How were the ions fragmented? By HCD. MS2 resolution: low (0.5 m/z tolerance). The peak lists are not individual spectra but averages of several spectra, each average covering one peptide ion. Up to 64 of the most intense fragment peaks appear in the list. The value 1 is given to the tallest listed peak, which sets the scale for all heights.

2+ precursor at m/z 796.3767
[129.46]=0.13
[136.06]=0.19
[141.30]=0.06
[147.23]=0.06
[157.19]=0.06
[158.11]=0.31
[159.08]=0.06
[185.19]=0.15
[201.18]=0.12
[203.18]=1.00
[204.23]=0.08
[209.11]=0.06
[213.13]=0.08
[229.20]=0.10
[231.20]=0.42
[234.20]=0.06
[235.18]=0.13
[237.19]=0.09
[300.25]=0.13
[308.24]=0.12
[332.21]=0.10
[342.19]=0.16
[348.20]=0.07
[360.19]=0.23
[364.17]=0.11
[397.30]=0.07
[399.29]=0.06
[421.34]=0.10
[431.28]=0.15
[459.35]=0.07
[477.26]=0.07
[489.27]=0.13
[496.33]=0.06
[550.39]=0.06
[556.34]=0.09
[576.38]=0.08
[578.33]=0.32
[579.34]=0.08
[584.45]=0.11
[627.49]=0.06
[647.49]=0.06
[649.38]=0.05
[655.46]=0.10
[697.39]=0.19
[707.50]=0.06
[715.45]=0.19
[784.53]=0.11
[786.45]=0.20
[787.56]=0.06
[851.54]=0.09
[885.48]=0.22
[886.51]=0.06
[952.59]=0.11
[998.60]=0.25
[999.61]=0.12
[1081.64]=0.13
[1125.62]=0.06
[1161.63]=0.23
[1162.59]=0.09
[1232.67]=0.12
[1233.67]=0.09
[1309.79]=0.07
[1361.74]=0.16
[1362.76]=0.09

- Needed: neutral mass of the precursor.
  Subtract 1.00728 from the m/z and multiply the result by 2: 1590.739 Da.

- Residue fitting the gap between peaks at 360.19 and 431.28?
  gap=71.09; residue=alanine (A); residue mass=71.04

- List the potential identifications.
  MVEAYLVAHPDEFA (99%)

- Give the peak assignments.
  136.06: imm Y; 203.18: a2; 213.13: b2-H2O; 231.20: b2; 237.19: y2; 332.21: a3; 342.19: b3-H2O; 348.20: y3-H2O; 360.19: b3; 431.28: b4; 556.34: b10++; 576.38: b5-H2O; 578.33: y5; 579.34: y5 13C; 697.39: y6-H2O; 707.50: b6; 715.45: y6; 786.45: y7; 885.48: y8; 886.51: y8 13C; 998.60: y9; 999.61: y9 13C; 1161.63: y10; 1162.59: y10 13C; 1232.67: y11; 1233.67: y11 13C; 1361.74: y12; 1362.76: y12 13C

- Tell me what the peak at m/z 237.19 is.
  The ion at m/z 237.19 is y2, corresponding to the last 2 residues (FA), charge 1+.

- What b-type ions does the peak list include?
  b2, b3, b4, b6 and b10.

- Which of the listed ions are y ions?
  y2, y5, y6, y7, y8, y9, y10, y11 and y12.